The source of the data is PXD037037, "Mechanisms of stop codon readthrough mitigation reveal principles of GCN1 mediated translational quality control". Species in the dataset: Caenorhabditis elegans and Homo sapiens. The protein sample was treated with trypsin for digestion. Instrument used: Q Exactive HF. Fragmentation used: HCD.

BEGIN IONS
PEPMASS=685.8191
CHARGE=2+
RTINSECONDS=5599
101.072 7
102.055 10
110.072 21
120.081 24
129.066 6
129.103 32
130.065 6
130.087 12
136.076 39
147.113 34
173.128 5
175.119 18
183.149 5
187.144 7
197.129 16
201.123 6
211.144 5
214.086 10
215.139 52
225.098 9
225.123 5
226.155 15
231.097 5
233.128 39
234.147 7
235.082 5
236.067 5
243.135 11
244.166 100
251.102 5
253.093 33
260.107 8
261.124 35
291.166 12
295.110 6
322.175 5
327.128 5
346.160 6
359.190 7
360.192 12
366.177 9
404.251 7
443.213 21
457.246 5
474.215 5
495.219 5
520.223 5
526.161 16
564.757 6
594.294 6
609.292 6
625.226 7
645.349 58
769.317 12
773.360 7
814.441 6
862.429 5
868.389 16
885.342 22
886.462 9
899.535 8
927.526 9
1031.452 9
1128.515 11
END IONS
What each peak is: 244.17 (y2), 215.14 (a2), 136.08 (Imm-Y), 147.11 (y1), 129.10 (y1-18), 868.39 (y7), 526.16 (internal C(+57.02)SYD), 226.16 (y2-18), 130.09 (y1-17), 769.32 (y6), 360.19 (internal PYV), 243.14 (b2), 1128.52 (y9), 102.06 (a1), 1031.45 (y8), 359.19 (y3), 564.76 (y9(2+)), 609.29 (y5), 520.22 (internal PYVC(+57.02)), 225.12 (b2-18), 322.18 (b3-18)
Suggested sequence: ELPYVC(+57.02)SYDPK
P(correct): 0.99
Chemical formula: C62H91N13O20S
Theoretical neutral mass: 1369.6224 Da
Intensity explained: 45%
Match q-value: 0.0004
Neutral mass: 1369.624 Da
Order taken from the database: E1-L2, S7-Y8